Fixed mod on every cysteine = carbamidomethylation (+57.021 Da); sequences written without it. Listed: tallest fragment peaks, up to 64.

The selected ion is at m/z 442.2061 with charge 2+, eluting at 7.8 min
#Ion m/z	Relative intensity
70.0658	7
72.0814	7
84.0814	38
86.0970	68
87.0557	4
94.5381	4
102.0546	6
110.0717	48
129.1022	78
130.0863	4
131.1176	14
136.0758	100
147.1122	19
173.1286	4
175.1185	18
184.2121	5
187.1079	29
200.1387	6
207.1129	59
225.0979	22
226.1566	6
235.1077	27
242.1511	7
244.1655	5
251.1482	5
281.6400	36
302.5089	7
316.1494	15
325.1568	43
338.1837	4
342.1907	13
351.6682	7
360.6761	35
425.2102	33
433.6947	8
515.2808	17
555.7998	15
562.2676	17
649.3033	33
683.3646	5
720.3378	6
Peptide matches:
1. YASHSYR | almost certain, 99%
Molecular formula: C39H54N12O12; Calculated mass: 882.3984 Da; Mass error: -0.9 ppm; Share of listed intensity explained: 58%; Bonds covered: 6 of 6; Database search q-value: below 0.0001; Protein's organism: Nasonia vitripennis; Precursor neutral mass: 882.398 Da; Stretches of unproven order: none
Marked peaks: 110.0717 = H immonium | 136.0758 = Y immonium | 175.1185 = y1 | 207.1129 = a2 | 225.0979 = int. SH | 235.1077 = b2 | 281.6400 = y4^2+ | 316.1494 = y5-18^2+ | 325.1568 = y5^2+ | 338.1837 = y2 | 351.6682 = y6-18^2+ | 360.6761 = y6^2+ | 425.2102 = y3 | 433.6947 = prec-17^2+ | 562.2676 = y4 | 649.3033 = y5 | 720.3378 = y6

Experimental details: The sample was prepared from Nasonia vitripennis. The proteins underwent trypsin digestion. Instrument = Q Exactive HF.